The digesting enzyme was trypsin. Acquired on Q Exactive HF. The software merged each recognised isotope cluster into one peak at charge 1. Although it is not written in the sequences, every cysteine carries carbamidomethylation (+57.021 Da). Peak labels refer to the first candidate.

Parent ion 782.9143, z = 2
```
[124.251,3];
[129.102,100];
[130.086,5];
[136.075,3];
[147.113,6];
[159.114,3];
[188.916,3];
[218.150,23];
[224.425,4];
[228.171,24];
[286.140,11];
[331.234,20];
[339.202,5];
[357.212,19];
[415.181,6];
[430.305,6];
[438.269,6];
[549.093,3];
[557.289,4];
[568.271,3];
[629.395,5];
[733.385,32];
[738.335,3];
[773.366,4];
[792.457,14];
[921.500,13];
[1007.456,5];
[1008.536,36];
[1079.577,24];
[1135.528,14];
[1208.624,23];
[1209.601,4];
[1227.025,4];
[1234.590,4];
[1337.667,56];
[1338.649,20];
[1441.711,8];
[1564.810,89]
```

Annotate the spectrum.
  147.113 y1 +K
  218.150 y2 +A
  331.234 y3 +L
  430.305 y4 +V
  629.395 y6 +AQ
  792.457 y7 +Y
  921.500 y8 +E
  1008.536 y9 +S
  1079.577 y10 +A
  1208.624 y11 +E
  1337.667 y12 +E
  733.385 y13^2 +K
  228.171 b2 +VK
  357.212 b3 +E
  557.289 b5 +EA
  773.366 b7 +SE
  1007.456 b9 +YA
  1135.528 b10 +Q
  568.271 b10^2
  1234.590 b11 +V
  129.102 y1-18
  130.086 y1-17
  339.202 b3-18
  136.075 Y immonium

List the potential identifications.
VKEEASEYAQVLAK [0.99]

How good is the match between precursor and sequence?
-0.2 ppm, based on a calculated m/z of 782.9145.

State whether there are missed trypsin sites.
Cleavage was missed after K2, for a total of 1.

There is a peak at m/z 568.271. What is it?
The peak at m/z 568.271 is the ion b10^2, which here means the first 10 residues (VKEEASEYAQ), charge 2+.

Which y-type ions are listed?
y1, y2, y3, y4, y6, y7, y8, y9, y10, y11, y12 and y13.